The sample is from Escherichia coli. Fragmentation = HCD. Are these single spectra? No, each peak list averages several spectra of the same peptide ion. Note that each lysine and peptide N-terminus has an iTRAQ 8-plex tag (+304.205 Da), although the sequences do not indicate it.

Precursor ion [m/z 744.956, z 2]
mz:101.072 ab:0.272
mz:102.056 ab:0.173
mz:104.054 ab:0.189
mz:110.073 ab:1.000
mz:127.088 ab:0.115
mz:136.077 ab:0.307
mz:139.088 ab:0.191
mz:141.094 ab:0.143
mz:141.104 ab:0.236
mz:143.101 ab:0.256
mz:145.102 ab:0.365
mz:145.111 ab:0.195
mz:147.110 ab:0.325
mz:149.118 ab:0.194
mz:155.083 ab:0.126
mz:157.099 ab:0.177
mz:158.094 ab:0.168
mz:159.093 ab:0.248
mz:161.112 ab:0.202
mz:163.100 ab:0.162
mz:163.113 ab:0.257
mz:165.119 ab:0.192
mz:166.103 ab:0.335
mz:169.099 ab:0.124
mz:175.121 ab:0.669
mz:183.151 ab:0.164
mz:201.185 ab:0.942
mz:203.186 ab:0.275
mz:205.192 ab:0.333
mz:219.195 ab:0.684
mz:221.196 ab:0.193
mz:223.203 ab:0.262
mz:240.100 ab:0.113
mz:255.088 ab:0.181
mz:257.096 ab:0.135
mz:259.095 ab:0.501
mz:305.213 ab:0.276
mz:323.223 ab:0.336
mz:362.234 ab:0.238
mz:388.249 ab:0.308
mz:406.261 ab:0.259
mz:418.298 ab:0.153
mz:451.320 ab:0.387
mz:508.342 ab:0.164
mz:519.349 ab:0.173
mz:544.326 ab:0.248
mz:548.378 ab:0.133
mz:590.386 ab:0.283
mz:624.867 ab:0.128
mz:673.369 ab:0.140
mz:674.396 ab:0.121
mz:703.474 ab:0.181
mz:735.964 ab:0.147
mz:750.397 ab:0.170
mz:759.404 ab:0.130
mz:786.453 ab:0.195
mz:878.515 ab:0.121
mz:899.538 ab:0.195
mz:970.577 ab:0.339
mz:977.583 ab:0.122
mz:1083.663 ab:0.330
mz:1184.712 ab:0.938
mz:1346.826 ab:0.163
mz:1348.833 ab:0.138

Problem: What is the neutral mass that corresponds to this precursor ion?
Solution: Neutral mass = 2 × (m/z − 1.00728) = 1487.897 Da.

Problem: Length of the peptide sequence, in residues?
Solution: The peptide is 10 residues long.

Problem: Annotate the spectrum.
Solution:
175.121,y1
544.326,y4
673.369,y5
786.453,y6
899.538,y7
970.577,y8
1083.663,y9
406.261,b1
519.349,b2
590.386,b3
703.474,b4
158.094,y1-17
735.964,precursor-18^2+
101.072,imm Q
102.056,imm E
305.213,tag ion

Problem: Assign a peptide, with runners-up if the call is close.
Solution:
- TLALLEQQLR: near certain